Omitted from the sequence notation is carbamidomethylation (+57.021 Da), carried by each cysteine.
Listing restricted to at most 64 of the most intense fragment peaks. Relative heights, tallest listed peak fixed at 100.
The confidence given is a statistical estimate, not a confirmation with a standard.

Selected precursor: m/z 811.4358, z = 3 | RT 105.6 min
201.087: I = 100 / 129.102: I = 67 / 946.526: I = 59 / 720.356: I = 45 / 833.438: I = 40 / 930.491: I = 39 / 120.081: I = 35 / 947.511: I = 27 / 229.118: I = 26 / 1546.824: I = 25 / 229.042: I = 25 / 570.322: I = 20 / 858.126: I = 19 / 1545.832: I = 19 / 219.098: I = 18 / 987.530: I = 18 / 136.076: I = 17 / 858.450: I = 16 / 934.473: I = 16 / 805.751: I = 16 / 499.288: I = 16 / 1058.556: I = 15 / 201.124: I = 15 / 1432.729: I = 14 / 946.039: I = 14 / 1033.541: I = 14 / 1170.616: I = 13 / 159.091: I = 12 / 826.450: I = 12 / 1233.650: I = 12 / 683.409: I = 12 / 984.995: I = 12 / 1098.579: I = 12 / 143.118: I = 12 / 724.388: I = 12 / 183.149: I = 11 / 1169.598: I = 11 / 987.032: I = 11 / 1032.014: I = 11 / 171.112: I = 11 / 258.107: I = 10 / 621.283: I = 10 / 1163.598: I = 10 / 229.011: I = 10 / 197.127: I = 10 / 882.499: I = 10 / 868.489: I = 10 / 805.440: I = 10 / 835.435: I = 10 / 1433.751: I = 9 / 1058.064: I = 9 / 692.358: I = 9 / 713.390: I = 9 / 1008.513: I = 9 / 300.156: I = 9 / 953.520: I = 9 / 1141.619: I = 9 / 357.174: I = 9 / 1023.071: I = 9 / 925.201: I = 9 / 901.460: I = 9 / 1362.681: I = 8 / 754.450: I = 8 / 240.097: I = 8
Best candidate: KEEYAVLISEAQAIKADLAAVEA (confident, 99%)
PTMs: none; Formula: C108H178N26O37; Monoisotopic mass: 2431.2846 Da; Bond coverage: 12 of 22; Organism: Homo sapiens; Residues whose order the peaks leave open: K1-A5, E10-A11, Q12-A13, K15-D17, E22-A23
Annotated peaks:
| m/z | ion |
|---|---|
| 136.076 | imm. Y |
| 143.118 | int. AV-CO |
| 171.112 | int. AV |
| 201.087 | y(2)-H2O |
| 201.124 | int. IS |
| 219.098 | y(2) |
| 229.118 | int. DL |
| 300.156 | y(3)-H2O |
| 621.283 | b(5) |
| 692.358 | a(6) |
| 720.356 | b(6) |
| 805.440 | p-H2O+++ |
| 805.751 | p-NH3+++ |
| 833.438 | b(7) |
| 930.491 | b(17)++ |
| 946.526 | b(8) |
| 987.032 | b(18)++ |
| 987.530 | b(18)++ iso1 |
| 1033.541 | b(9) |
| 1058.064 | b(20)++ |
| 1058.556 | b(20)++ iso1 |
| 1098.579 | b(21)-H2O++ |
| 1163.598 | b(22)-NH3++ |
| 1233.650 | b(11) |
| 1432.729 | b(13) |
| 1545.832 | b(14) |
| 1546.824 | b(14) iso1 |

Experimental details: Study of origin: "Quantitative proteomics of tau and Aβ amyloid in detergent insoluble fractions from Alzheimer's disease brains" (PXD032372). Sample species: Homo sapiens. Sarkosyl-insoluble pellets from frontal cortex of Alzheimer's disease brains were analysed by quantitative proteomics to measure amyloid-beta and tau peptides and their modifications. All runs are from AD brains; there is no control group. Sample details: material: frontal cortex; clinical group: Alzheimer's disease. Protease used: Lys-N. Fragmentation by HCD; spectra measured on Orbitrap Eclipse.